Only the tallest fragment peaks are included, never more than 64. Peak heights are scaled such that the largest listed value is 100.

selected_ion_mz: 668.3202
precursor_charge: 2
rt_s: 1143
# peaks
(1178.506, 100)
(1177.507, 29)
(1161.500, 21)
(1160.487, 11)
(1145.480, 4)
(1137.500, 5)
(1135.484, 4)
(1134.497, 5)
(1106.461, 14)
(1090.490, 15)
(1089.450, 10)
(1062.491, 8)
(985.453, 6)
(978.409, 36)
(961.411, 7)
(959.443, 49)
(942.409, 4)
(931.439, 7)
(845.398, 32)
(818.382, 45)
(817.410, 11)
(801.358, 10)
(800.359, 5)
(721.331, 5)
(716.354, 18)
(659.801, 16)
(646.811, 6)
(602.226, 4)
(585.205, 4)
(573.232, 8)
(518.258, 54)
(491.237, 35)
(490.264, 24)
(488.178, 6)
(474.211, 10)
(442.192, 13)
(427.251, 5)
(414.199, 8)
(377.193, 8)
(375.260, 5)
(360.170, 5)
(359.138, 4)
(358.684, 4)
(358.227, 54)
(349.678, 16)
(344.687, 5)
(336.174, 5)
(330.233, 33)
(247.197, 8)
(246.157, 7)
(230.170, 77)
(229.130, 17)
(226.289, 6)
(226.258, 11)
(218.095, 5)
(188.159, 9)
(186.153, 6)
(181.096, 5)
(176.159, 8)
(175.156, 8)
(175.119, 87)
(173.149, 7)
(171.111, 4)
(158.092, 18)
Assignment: (+229.16)-QC(+57.02)PTENMAR
Confidence: almost certain
Molecular formula: C50[13C]4H91N16[15N]O18S2 | Calculated monoisotopic mass: 1334.6274 Da | Precursor error: -1.2 ppm | Bonds covered: 8 of 8 | Order taken from the database: none
Identified fragments:
y1-NH3 158.092
y1 175.119
y2-NH3 229.130
whole tag 230.170
y2 246.157
a1 330.233
b1 358.227
int C(+57.02)PT 359.138
y3-NH3 360.170
y3 377.193
int PTEN 442.192
y4-NH3 474.211
int C(+57.02)PTE 488.178
a2 490.264
y4 491.237
b2 518.258
int PTENM 573.232
precursor-NH3 2+ 659.801
b4 716.354
y6 721.331
y7-H2O 800.359
y7-NH3 801.358
a5 817.410
y7 818.382
b5 845.398
b6-NH3 942.409
b6 959.443
y8 978.409
a7 1062.491
b7 1090.490

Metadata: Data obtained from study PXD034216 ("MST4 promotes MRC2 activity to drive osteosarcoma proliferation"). Sample species: Homo sapiens. Sample details: strain: SaOS-2; material: osteosarcoma cells; tmt mix: MST4 overexpression and empty vector control, three replicates each. Protease: trypsin. The peptide ions were fragmented by HCD; the mass spectrometer was Orbitrap Fusion.